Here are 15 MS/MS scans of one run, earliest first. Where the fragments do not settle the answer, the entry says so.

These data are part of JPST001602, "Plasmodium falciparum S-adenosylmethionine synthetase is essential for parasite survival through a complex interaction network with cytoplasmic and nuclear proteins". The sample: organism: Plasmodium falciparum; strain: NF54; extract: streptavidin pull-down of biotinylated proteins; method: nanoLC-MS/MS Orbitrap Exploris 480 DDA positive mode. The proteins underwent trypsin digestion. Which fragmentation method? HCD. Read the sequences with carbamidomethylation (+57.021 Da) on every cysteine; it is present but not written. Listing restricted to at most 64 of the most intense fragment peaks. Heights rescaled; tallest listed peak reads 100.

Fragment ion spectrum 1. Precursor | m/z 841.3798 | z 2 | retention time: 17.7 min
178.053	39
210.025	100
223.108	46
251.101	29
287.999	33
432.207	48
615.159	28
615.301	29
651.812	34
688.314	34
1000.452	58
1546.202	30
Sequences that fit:
1. SYESSKEDNPICPR (prob. 90%)
Formula: C69H108N20O27S
Bond coverage: 4 of 13
Order not shown by the fragments: S1-Y2, S4-K6, E7-I11, C12-R14
Explained peaks: 223.11: a2+; 251.10: b2+; 432.21: y3+; 651.81: y11++; 1000.45: y8+

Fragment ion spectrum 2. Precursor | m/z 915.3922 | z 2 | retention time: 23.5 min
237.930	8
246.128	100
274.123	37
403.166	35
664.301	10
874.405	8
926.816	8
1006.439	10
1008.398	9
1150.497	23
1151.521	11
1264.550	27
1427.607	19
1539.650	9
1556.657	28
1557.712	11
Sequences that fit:
1. CIEYNGSNDLCEVEK (prob. 90%)
Formula: C74H116N20O30S2
Bond coverage: 6 of 14
Order not shown by the fragments: C1-I2, G6-S7, N8-L10, C11-K15
Explained peaks: 246.13: a2+; 274.12: b2+; 403.17: b3+; 664.30: y5+; 874.41: y7-H2O+; 1006.44: y8+; 1150.50: y10+; 1264.55: y11+; 1427.61: y12+; 1539.65: y13-NH3+; 1556.66: y13+

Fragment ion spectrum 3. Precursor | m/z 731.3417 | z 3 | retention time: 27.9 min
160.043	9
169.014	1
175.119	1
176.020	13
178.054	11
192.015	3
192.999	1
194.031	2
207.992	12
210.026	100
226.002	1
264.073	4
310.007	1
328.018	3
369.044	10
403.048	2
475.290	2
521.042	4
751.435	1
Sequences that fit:
1. EKQNEEYFDEEYIIQSK (prob. 60%)
Explained peaks: 475.29: y4+; 751.44: y6+

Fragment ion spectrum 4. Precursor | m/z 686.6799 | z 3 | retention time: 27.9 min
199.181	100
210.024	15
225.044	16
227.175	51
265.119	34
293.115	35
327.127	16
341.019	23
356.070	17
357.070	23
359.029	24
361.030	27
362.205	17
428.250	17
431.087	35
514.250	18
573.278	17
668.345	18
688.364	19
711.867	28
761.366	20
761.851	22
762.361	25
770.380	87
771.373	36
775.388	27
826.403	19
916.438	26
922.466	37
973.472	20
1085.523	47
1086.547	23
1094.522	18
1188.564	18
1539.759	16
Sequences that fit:
1. ILYEPDNKYFNEGLSQK (prob. 90%)
Formula: C94H140N22O30
Bond coverage: 6 of 16
Order not shown by the fragments: Y3-E4, P5-K8, N11-L14, S15-K17
Explained peaks: 199.18: a2+; 227.18: b2+; 265.12: internal-YE-CO; 293.12: internal-YE; 362.21: y3+; 761.37: y13-H2O++; 761.85: y13-NH3++; 770.38: y13++; 775.39: y7+; 916.44: y15++; 922.47: y8+; 1085.52: y9+; 1539.76: y13+

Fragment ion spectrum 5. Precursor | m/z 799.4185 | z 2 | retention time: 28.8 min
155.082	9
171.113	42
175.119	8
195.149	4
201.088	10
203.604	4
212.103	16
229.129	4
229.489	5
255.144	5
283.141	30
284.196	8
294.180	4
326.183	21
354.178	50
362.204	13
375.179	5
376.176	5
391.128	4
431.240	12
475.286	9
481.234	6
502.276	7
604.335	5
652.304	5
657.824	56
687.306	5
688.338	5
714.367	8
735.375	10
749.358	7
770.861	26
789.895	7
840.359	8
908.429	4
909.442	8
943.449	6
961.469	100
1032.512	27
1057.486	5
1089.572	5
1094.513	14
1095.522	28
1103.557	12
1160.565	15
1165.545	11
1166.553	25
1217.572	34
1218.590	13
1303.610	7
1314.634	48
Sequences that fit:
1. AVLPGGAAPEMELSQK (prob. 99%)
Formula: C69H116N18O23S
Bond coverage: 11 of 15
Order not shown by the fragments: A1-V2, P9-E10, S14-K16
Explained peaks: 155.08: internal-PG; 171.11: b2+; 212.10: internal-PGG; 283.14: internal-PGGA; 284.20: b3+; 354.18: internal-PGGAA; 362.20: y3+; 475.29: y4+; 481.23: y8++; 604.34: y5+; 657.82: y13++; 687.31: internal-PEMELS; 714.37: y14++; 735.38: y6+; 943.45: y8-H2O+; 961.47: y8+; 1032.51: y9+; 1103.56: y10+; 1160.57: y11+; 1217.57: y12+; 1314.63: y13+

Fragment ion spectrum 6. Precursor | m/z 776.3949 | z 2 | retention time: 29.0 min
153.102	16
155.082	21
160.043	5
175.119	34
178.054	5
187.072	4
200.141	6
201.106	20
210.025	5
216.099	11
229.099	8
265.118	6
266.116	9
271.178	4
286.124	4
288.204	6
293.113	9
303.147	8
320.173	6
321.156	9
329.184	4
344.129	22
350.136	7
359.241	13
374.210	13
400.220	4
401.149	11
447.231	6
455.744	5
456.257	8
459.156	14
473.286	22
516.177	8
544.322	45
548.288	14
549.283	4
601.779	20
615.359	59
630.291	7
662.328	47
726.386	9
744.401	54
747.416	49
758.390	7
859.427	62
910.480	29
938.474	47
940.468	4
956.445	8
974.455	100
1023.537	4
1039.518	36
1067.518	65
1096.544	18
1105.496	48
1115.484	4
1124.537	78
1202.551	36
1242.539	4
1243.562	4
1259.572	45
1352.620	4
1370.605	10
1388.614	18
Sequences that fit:
1. TNIAIAYETQGGWK (prob. 50%)
Explained peaks: 216.10: b2+; 329.18: b3+; 400.22: b4+; 447.23: y4+; 747.42: b7+; 859.43: b8-NH3+
Likely also present: YRVENLYEGPMDDEAANAIR [z=3] - 175.12: y1+; 288.20: y2+; 320.17: b2+; 359.24: y3+; 473.29: y4+; 544.32: y5+; 548.29: b4+; 615.36: y6+; 662.33: b5+; 744.40: y7+; 938.47: b7+; 974.46: y9+; 1067.52: b8+; 1105.50: y10+; 1124.54: b9+; 1202.55: y11+; 1259.57: y12+; 1388.61: y13+

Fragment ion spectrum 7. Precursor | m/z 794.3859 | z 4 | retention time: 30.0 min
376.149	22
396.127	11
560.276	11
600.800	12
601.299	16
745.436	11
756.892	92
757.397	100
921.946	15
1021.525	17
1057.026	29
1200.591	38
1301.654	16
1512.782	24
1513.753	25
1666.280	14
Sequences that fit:
1. NTGTEAPDYLATVDVDPKSPQYCQVIHR (prob. 60%)
Explained peaks: 376.15: internal-PDY; 560.28: internal-PDYLA; 600.80: y9++; 601.30: y9++ isotope; 756.89: y12++; 757.40: y12++ isotope; 1021.53: y17++; 1057.03: y18++; 1200.59: y9+; 1512.78: y12+

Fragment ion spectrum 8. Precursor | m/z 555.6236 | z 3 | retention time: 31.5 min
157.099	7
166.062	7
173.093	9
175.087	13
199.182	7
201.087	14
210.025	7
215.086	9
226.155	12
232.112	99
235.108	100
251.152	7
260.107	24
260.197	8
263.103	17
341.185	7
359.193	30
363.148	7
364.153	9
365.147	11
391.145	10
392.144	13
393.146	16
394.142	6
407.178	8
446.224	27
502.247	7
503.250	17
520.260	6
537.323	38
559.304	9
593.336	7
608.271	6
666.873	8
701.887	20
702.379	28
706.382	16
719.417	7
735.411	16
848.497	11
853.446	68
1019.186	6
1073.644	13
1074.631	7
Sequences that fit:
1. DFAEEPKIEQFALK (prob. 90%)
Formula: C77H117N17O24
Bond coverage: 5 of 13
Order not shown by the fragments: D1-F2, A3-E5, P6-K7, E9-A12, L13-K14
Explained peaks: 235.11: a2+; 260.20: y2+; 263.10: b2+; 537.32: y9++; 593.34: y10-NH3++; 701.89: y12++; 735.41: y6+; 848.50: y7+; 1073.64: y9+

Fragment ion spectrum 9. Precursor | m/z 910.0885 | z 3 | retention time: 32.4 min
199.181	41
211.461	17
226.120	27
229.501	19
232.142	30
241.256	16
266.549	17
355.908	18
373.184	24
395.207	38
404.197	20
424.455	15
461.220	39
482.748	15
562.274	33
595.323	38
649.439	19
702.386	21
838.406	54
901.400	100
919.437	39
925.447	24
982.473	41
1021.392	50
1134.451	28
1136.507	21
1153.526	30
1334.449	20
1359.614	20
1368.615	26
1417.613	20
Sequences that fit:
1. IIPQFMCQGGDITNGNGSGGESIYGR (prob. 90%)
Formula: C114H178N34O40S2
Bond coverage: 8 of 25
Order not shown by the fragments: I1-I12, T13-N14, G15-N16, G19-E21, S22-I23, G25-R26
Explained peaks: 199.18: a2+; 232.14: y2+; 395.21: y3+; 595.32: y5+; 838.41: y8+; 925.45: y9+; 982.47: y10+; 1136.51: y12-NH3+; 1153.53: y12+; 1368.62: y14+

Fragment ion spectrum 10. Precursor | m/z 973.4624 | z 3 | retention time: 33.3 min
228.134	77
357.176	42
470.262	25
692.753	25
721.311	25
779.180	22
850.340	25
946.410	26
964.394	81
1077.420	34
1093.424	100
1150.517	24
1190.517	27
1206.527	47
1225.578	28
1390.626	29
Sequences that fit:
1. NLELLNEGCDKEIALIENECTNGNR (prob. 90%)
Formula: C118H196N36O46S2
Bond coverage: 9 of 24
Order not shown by the fragments: N1-L2, L5-I13, A14-L15, C20-R25
Explained peaks: 228.13: b2+; 357.18: b3+; 470.26: b4+; 721.31: y6+; 850.34: y7+; 964.39: y8+; 1093.42: y9+; 1206.53: y10+; 1390.63: y12+

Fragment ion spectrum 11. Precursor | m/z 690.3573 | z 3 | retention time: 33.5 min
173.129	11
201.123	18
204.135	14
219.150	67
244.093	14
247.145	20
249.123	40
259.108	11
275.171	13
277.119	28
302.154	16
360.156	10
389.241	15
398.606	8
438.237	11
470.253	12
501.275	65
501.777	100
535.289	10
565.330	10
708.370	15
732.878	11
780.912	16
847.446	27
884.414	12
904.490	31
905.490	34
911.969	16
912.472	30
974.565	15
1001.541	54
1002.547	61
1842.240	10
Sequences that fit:
1. FVEPGRLCLIEYGPYAGK (prob. 90%)
Formula: C96H145N23O26S
Bond coverage: 7 of 17
Order not shown by the fragments: F1-V2, P4-I10, E11-G13, G17-K18
Explained peaks: 204.14: y2+; 219.15: a2+; 247.15: b2+; 275.17: y3+; 438.24: y4+; 535.29: y5+; 847.45: y15++; 884.41: y8+; 911.97: y16++; 912.47: y16++ isotope

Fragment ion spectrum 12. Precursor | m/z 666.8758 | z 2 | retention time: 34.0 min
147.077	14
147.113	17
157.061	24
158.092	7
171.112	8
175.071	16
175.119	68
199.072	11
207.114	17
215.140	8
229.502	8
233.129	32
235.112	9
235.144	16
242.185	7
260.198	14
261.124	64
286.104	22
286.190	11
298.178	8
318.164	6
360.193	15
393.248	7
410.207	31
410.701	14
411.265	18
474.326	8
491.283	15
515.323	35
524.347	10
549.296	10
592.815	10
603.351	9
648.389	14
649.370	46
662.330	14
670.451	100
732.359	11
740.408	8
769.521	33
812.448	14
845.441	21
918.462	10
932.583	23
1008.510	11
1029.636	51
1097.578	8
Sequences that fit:
1. SSEPYVPVTLLK (prob. 99%)
Formula: C62H101N13O19
Bond coverage: 8 of 11
Order not shown by the fragments: P7-V8, T9-L10
Explained peaks: 147.08: a2+; 147.11: y1+; 157.06: b2-H2O+; 175.07: b2+; 242.19: y2-H2O+; 260.20: y2+; 286.10: b3-H2O+; 298.18: internal-PVT; 360.19: internal-PYV; 474.33: y4+; 515.32: y9++; 524.35: internal-PVTLL; 670.45: y6+; 769.52: y7+; 932.58: y8+; 1029.64: y9+

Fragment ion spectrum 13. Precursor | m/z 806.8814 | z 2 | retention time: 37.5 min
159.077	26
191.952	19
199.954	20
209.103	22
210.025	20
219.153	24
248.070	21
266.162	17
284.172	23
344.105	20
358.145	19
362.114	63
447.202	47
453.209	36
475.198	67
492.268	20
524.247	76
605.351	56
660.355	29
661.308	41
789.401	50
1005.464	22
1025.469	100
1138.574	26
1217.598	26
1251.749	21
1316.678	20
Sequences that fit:
1. CSNIIPEMTMAAFK (prob. 90%)
Formula: C69H113N17O21S3
Bond coverage: 4 of 13
Order not shown by the fragments: C1-S2, P6-K14
Explained peaks: 248.07: b2+; 344.11: b3-H2O+; 358.15: internal-PEM; 362.11: b3+; 447.20: a4+; 475.20: b4+; 1025.47: y9+; 1138.57: y10+

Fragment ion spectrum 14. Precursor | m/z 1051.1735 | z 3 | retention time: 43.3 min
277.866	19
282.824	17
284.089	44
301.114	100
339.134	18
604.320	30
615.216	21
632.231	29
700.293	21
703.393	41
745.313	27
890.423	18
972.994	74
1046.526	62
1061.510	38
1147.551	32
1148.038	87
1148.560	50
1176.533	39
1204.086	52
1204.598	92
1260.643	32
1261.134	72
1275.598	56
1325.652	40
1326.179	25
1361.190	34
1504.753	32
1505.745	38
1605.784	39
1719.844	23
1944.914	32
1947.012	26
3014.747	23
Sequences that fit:
1. GNEMAEILSDFPELTTKVDNEDVGIMQR (prob. 90%)
Formula: C133H215N35O49S2
Bond coverage: 13 of 27
Order not shown by the fragments: G1-E3, M4-E6, S9-D10, P12-L14, T16-K17, N20-D22, G24-R28
Explained peaks: 284.09: b3-NH3+; 301.11: b3+; 604.32: y5+; 615.22: b6-NH3+; 632.23: b6+; 703.39: y6+; 745.31: b7+; 972.99: y17++; 1046.53: y18++; 1061.51: y9+; 1147.55: y20++; 1176.53: y10+; 1204.09: y21++; 1204.60: y21++ isotope; 1260.64: y22++; 1261.13: y22++ isotope; 1275.60: y11+; 1504.75: y13+; 1505.75: y13+ isotope; 1605.78: y14+

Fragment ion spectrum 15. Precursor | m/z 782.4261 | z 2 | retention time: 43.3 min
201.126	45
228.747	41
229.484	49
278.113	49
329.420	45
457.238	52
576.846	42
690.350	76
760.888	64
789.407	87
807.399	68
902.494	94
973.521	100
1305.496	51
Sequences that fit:
1. YNSLLALVLEGDTR (prob. 90%)
Formula: C69H114N18O23
Bond coverage: 5 of 13
Order not shown by the fragments: Y1-N2, S3-L5, L9-R14
Explained peaks: 278.11: b2+; 690.35: y6+; 789.41: y7+; 902.49: y8+; 973.52: y9+